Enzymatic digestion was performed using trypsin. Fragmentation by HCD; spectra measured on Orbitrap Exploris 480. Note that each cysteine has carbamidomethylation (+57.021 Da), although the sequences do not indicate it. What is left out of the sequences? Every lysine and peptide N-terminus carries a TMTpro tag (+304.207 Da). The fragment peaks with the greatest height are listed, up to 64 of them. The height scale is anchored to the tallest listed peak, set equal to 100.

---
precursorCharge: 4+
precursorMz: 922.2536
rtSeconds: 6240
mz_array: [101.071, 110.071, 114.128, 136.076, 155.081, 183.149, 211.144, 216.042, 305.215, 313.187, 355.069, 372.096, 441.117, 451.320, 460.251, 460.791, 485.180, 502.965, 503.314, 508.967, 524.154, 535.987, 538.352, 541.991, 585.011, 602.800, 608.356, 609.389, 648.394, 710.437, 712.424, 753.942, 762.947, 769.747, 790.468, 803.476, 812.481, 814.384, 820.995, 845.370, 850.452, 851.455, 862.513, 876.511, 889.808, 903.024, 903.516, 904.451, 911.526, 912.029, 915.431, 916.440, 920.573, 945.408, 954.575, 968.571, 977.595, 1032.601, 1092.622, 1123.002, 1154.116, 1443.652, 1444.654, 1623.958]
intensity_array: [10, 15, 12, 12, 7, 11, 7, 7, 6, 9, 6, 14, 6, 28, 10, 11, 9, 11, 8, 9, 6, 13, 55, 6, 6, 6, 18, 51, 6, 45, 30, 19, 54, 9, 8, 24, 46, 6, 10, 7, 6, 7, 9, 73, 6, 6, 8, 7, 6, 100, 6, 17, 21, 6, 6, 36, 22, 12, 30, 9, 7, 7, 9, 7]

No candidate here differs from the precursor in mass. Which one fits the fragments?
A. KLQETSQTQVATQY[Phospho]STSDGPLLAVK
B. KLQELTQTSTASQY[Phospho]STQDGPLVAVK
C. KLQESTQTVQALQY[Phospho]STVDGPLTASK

Option C, KLQESTQTVQALQY[Phospho]STVDGPLTASK. Compare the matched b and y ions: 6 for A, 1 for B and 18 for C.

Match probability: 0.98
Identified fragments:
| m/z | ion |
|---|---|
| 101.071 | immonium Q |
| 136.076 | immonium Y |
| 155.081 | internal GP |
| 183.149 | internal PL-28 |
| 211.144 | internal PL |
| 216.042 | immonium Y(ph) |
| 305.215 | intact tag |
| 313.187 | internal QAL |
| 372.096 | internal QY[Phospho] |
| 451.320 | y1 |
| 460.791 | y6(2+) |
| 485.180 | internal LQY[Phospho] |
| 538.352 | y2 |
| 609.389 | y3 |
| 648.394 | b6(2+) |
| 710.437 | y4 |
| 712.424 | b7(2+) |
| 753.942 | b8-18(2+) |
| 762.947 | b8(2+) |
| 803.476 | b9-18(2+) |
| 812.481 | b9(2+) |
| 876.511 | b10(2+) |
| 903.024 | b11-18(2+) |
| 903.516 | b11-17(2+) |
| 912.029 | b11(2+) |
| 920.573 | y6 |
| 968.571 | b12(2+) |
| 977.595 | y7 |
| 1032.601 | b13(2+) |
| 1092.622 | y8 |
| 1154.116 | b14(2+) |
| 1623.958 | b9 |